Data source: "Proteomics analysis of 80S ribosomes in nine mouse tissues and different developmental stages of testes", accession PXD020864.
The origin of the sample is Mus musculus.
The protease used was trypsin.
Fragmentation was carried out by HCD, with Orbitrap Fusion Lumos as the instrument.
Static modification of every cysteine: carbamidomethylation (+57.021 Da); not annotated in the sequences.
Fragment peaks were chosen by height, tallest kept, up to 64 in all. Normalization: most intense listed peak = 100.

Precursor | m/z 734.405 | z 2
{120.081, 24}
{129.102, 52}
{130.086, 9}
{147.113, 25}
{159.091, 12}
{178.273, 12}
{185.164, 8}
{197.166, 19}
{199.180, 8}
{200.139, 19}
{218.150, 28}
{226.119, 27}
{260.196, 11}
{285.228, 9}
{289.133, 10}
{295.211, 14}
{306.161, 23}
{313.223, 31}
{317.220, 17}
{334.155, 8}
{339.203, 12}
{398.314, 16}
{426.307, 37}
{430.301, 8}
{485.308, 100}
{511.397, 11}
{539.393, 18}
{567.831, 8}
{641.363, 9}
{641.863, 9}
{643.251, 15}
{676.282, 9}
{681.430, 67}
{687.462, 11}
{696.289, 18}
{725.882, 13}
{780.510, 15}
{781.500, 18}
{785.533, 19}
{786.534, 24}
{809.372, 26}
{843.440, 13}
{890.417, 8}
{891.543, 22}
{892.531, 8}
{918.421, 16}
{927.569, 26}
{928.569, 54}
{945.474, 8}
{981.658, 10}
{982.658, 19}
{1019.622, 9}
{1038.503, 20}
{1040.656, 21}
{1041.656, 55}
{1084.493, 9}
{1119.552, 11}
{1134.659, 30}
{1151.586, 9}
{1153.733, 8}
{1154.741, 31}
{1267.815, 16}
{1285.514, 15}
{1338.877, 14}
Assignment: WFDKSFNLIVAK
Match probability: 0.99
Modified residues: none
Chemical formula: C72H106N16O17
Calculated mass: 1466.7922 Da
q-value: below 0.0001
Protein: Carnitine O-palmitoyltransferase 2, mitochondrial (Cpt2, P52825)
Location: 351-362
Observed mass: 1466.795 Da
Fragment assignments: 129.10 -> y1-H2O, 1134.66 -> y10, 218.15 -> y2, 147.11 -> y1, 120.08 -> immonium F, 306.16 -> a2, 1038.50 -> b8, 317.22 -> y3, 725.88 -> precursor-NH3++, 159.09 -> immonium W, 1019.62 -> y9, 641.86 -> y11++ isotope, 1151.59 -> b9, 130.09 -> y1-NH3, 641.36 -> y11++, 334.16 -> b2, 430.30 -> y4, 567.83 -> y10++
Probably co-isolated: KAIIIFVPVPQLK [z=2] - 200.14 -> b2, 260.20 -> y2, 313.22 -> b3, 426.31 -> b4, 485.31 -> y4, 539.39 -> b5, 681.43 -> y6, 785.53 -> b7, 927.57 -> y8, 1040.66 -> y9, 1153.73 -> y10